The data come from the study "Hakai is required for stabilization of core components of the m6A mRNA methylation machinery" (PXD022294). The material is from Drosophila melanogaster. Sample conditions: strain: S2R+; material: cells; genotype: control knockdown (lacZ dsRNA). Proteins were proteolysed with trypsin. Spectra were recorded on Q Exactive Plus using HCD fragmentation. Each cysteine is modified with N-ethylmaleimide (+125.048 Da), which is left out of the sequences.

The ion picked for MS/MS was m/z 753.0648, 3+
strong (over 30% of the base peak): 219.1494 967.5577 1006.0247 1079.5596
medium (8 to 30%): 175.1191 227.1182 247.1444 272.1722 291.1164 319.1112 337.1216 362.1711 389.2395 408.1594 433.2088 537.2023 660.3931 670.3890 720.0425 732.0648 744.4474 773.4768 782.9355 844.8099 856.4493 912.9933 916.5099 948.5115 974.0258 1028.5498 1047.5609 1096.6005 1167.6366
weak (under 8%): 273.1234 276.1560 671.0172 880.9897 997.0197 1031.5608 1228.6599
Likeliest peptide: VFDAIM(+15.99)NYKKEEIGTLLEK
Certainty: high, 99%
Modified residues: oxidation on M6; Elemental formula: C102H165N23O32S; Error: +0.6 ppm; Backbone bonds with an ion: 11 of 18; Source protein: Eukaryotic translation elongation factor 2 (eEF2, P13060); Protein positions: 286-304; Taxon: Drosophila melanogaster; Observed mass: 2256.173 Da
Matched peaks: 276.1560 y2, 389.2395 y3, 660.3931 y6, 773.4768 y7, 1031.5608 y9, 782.9355 y13^2, 856.4493 y14^2, 912.9933 y15^2, 948.5115 y16^2, 1006.0247 y17^2, 671.0172 y17^3, 1079.5596 y18^2, 720.0425 y18^3, 247.1444 b2, 362.1711 b3, 433.2088 b4, 880.9897 y15-CH4SO^2, 916.5099 y16-CH4SO^2, 974.0258 y17-CH4SO^2, 997.0197 y17-H2O^2, 1047.5609 y18-CH4SO^2, 219.1494 a2